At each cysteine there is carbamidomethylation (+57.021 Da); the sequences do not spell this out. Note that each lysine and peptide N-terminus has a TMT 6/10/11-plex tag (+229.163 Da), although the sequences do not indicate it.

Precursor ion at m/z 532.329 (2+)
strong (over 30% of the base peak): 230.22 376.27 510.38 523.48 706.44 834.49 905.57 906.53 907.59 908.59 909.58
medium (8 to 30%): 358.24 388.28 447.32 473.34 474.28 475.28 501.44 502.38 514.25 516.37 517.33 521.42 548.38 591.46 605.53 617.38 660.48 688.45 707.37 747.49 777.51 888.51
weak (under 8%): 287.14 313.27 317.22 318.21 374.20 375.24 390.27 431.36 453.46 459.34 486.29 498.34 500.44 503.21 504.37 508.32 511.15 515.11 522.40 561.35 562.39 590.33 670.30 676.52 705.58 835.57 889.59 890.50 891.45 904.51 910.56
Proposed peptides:
#1 GASATAK 90%
Chemical formula: C40[13C]8H84N10[15N]2O14 | Calculated monoisotopic mass: 1062.6439 Da | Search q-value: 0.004 | Source protein: Phosphatidylinositol 3,4,5-trisphosphate 3-phosphatase and dual-specificity protein phosphatase PTEN (Pten, A0A024QYR9) | Residues: 132-138 | Species: Mus musculus
Ion assignments: b1 = 287.14, b2 = 358.24, y1 = 376.27, y2 = 447.32, b4-H2O = 498.34, b4 = 516.37, precursor-H2O 2+ = 523.48, y3 = 548.38, b5 = 617.38, b6-H2O = 670.30, b6 or y5-H2O = 688.45, y5 = 706.44, y5 isotope = 707.37, y6 = 777.51

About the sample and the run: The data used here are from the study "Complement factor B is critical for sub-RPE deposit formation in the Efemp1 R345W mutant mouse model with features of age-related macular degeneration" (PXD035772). Material from Mus musculus was analysed. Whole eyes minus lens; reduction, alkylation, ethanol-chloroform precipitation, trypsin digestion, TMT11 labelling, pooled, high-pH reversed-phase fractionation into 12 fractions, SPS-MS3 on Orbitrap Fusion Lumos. Digestion of the proteins employed trypsin. Instrument = Orbitrap Fusion Lumos; fragmentation = CID. Low-resolution MS/MS; allow 0.5 m/z on fragment masses.